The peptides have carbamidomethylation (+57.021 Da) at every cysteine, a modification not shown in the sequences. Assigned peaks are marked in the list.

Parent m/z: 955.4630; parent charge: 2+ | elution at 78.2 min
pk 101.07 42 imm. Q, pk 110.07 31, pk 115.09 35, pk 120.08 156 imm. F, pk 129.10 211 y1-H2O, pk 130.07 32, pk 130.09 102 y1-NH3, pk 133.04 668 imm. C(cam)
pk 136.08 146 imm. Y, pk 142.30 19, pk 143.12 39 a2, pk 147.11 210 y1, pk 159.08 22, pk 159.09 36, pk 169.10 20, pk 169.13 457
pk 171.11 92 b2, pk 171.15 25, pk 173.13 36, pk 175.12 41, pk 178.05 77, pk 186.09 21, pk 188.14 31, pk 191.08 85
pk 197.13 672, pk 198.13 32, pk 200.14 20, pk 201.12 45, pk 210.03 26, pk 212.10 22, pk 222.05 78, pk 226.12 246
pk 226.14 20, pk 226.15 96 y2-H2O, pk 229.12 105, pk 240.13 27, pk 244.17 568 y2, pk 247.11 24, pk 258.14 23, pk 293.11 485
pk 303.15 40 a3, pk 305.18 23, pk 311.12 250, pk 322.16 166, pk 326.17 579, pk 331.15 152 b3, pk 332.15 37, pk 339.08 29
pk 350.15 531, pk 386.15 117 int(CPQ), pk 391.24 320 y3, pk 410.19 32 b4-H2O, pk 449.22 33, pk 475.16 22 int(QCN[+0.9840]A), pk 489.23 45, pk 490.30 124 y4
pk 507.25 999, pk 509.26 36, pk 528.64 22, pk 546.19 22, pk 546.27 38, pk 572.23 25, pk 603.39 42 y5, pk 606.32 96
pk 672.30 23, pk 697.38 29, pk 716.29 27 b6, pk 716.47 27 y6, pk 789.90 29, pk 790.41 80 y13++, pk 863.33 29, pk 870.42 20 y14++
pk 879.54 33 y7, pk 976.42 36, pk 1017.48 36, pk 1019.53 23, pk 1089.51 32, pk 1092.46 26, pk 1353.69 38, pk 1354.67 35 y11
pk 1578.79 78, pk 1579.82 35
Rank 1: VACPQCN[+0.9840]AEYLIVFPK
Confidence: 0.90
PTMs: deamidation on N7
Formula: C86H132N20O25S2
Calculated monoisotopic mass: 1908.9114 Da
Bond coverage: 11 of 15
Protein's organism: Homo sapiens
Precursor neutral mass: 1908.911 Da
Stretches of unproven order: V1-A2, P4-Q5, N7-E9

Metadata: Sampled organism(s): Homo sapiens. The sample: material: colon tissue; method: LC-MS/MS, Q Exactive HF. Proteolytic enzyme: trypsin. MS2 fragmentation method: HCD.